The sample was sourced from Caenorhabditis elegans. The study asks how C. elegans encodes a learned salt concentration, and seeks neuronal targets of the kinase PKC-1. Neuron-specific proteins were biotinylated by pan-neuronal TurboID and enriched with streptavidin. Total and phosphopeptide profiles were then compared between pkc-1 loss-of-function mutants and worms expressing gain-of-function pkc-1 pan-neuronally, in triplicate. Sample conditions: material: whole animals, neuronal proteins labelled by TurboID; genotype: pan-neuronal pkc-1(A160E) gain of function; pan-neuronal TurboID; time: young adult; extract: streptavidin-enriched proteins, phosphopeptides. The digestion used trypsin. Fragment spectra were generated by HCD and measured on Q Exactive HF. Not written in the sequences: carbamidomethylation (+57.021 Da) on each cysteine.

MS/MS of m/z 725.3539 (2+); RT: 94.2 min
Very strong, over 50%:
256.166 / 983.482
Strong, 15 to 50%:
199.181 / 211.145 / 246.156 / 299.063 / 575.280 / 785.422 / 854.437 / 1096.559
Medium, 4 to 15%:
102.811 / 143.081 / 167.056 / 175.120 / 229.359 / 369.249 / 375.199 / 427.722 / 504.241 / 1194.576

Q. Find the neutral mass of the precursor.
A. The neutral mass is 1448.693 Da, from (m/z − 1.00728) × 2.

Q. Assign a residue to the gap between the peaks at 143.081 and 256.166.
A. Peak-to-peak difference 113.085; matches leucine or isoleucine (L/I), residue mass 113.084.

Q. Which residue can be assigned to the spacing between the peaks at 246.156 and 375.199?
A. Peak-to-peak difference 129.043; matches glutamate (E), residue mass 129.043.

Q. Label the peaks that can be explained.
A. 175.120 [y1 +R] | 246.156 [y2 +A] | 375.199 [y3 +E] | 504.241 [y4 +E] | 575.280 [y5 +A] | 785.422 [y7 +PI] | 143.081 [b2 +AA] | 256.166 [b3 +L] | 369.249 [b4 +L] | 854.437 [y8-H3PO4] | 427.722 [y8-H3PO4++] | 983.482 [y9-H3PO4] | 1096.559 [y10-H3PO4] | 211.145 [int(PI)]

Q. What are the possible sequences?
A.
#1 AALLES[Phospho]PIAEEAR: almost certain, 99%

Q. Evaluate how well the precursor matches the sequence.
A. The calculated value is m/z 725.3529, and the resulting error is +1.4 ppm.

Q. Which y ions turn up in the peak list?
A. y1, y2, y3, y4, y5 and y7.